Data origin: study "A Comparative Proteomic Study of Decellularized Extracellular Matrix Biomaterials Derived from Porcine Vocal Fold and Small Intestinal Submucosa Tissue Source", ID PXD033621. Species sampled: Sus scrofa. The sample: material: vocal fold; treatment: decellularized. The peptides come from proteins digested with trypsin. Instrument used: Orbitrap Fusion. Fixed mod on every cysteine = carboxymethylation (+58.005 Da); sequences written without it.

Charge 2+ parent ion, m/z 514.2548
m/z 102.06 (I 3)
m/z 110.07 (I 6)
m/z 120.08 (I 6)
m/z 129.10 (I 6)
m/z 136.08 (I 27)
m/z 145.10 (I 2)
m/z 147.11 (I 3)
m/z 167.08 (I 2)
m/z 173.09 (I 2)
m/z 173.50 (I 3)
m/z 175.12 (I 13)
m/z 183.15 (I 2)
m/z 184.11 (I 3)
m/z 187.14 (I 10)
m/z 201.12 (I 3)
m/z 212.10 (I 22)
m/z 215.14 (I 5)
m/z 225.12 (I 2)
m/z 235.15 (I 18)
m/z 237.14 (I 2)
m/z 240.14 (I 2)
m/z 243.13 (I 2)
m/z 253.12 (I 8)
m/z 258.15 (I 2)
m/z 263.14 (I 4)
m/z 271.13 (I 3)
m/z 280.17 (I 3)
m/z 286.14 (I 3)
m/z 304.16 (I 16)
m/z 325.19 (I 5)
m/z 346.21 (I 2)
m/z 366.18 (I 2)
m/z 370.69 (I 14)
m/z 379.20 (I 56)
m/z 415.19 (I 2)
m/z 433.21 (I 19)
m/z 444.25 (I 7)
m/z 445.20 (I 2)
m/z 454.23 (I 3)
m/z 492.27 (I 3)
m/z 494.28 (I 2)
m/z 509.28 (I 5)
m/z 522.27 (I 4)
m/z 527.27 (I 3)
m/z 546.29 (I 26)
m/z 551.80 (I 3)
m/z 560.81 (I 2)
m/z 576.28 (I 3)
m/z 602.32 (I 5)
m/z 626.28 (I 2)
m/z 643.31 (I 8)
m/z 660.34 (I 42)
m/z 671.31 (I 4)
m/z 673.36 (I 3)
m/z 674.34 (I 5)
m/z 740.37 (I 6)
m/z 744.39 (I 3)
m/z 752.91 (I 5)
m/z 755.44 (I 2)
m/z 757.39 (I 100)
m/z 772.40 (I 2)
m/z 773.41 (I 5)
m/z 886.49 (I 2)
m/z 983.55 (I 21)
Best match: (+27.99)-ELPNIEER
P(correct): 80%
Ion assignments: y1 (175.12); y2 (304.16); y3 (433.21); y4 (546.29); y5 (660.34); y6 (757.39); y6²⁺ (379.20); b2 (271.13); y3-H2O (415.19); y5-NH3 (643.31); y6-NH3 (740.37); y6-NH3²⁺ (370.69); b2-H2O (253.12); a2 (243.13); internal-PN-CO (184.11); internal-PN (212.10); internal-LPN (325.19); internal-PNIE (454.23); E immonium (102.06)